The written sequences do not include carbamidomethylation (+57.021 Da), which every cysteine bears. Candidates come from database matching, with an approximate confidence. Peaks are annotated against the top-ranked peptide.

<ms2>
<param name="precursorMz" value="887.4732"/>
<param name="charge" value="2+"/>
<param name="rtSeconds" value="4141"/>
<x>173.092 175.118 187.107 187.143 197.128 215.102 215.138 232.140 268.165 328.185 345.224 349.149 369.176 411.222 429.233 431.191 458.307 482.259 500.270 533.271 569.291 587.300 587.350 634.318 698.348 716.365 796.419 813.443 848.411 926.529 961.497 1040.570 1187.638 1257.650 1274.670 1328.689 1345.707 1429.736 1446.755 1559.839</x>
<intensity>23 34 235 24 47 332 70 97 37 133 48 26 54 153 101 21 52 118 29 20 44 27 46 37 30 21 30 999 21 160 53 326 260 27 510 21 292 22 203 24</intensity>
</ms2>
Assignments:
m/z 173.092: TA internal
m/z 175.118: y1
m/z 187.107: a2
m/z 187.143: LT-CO internal
m/z 197.128: LT-H2O internal
m/z 215.102: b2
m/z 215.138: LT internal
m/z 232.140: y2
m/z 328.185: b3
m/z 345.224: y3
m/z 349.149: SFN internal
m/z 411.222: b4-H2O
m/z 429.233: b4
m/z 458.307: y4
m/z 482.259: b5-H2O
m/z 500.270: b5
m/z 569.291: b6-H2O
m/z 587.300: b6
m/z 587.350: y5
m/z 716.365: b7-H2O
m/z 796.419: y7-NH3
m/z 813.443: y7
m/z 848.411: b8
m/z 926.529: y8
m/z 961.497: b9
m/z 1040.570: y9
m/z 1187.638: y10
m/z 1257.650: y11-NH3
m/z 1274.670: y11
m/z 1328.689: y12-NH3
m/z 1345.707: y12
m/z 1446.755: y13
m/z 1559.839: y14
Best hit: DVLTASFNIPEELLGR (very strong)
PTMs: none | Share of listed intensity explained: 95% | Bonds covered: 13 of 15 | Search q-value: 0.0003 | Measured neutral mass: 1772.932 Da | Order not fixed by the main ion series: D1-V2, P10-E11

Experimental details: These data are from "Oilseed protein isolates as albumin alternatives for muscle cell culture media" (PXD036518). The sample: organism: Brassica napus; material: rapeseed protein isolate; extract: alkaline extraction, acid precipitation, soluble at pH 7.2, ultrafiltration 3 kDa. Proteolytic enzyme: trypsin. Instrument: Orbitrap Exploris 480; fragmentation: HCD.